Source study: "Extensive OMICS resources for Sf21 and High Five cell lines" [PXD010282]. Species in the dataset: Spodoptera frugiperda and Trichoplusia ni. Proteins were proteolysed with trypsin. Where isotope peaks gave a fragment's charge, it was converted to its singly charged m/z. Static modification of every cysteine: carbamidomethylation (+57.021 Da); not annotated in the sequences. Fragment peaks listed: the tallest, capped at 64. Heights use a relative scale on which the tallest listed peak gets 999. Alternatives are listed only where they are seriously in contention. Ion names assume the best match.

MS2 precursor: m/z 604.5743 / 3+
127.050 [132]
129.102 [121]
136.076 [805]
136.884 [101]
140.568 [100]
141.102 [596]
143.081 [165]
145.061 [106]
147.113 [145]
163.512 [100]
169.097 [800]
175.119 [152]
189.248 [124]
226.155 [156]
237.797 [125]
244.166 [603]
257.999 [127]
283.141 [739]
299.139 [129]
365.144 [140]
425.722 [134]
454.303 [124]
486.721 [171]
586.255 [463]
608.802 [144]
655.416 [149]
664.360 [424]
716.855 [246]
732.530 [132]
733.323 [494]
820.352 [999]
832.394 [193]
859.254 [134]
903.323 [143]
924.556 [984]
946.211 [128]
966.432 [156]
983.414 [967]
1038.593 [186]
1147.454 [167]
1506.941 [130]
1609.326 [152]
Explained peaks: 127.050 = b2-H2O+, 136.076 = Imm-Y, 145.061 = b2+, 175.119 = y1+, 586.255 = y5+, 733.323 = y6+, 820.352 = y7+, 983.414 = y8+
Proposed sequence: GSEGGDYYYSFGGCHR
Estimated confidence: probable, 90%
PTMs: only the fixed ones
Molecular formula: C78H102N22O27S
Mass error: +0.3 ppm
Matched intensity: 34%